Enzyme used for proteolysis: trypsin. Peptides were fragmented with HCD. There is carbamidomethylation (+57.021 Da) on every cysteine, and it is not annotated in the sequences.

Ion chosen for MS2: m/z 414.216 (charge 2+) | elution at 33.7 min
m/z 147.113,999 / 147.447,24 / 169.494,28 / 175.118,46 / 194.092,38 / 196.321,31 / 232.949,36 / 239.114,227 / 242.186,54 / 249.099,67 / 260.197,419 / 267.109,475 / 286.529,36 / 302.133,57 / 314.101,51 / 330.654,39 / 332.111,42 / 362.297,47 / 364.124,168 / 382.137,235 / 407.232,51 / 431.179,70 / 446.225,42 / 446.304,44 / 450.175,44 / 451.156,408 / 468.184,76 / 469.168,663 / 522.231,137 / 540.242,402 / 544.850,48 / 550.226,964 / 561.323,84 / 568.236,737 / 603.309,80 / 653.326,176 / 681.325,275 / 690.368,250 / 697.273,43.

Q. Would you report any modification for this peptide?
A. Yes. What should be reported: deamidation on N3.

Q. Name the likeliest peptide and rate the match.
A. HEN[+0.9840]SVLK [confident, 99%]

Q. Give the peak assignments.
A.
147.113,y1
550.226,b5-H2O
568.236,b5
469.168,b4
267.109,b2
260.197,y2
451.156,b4-H2O
540.242,a5
681.325,b6
690.368,y6
382.137,b3
239.114,a2
653.326,a6
364.124,b3-H2O
561.323,y5
431.179,int. EN[+0.9840]SV
249.099,b2-H2O
302.133,int. N[+0.9840]SV
242.186,y2-H2O
332.111,int. EN[+0.9840]S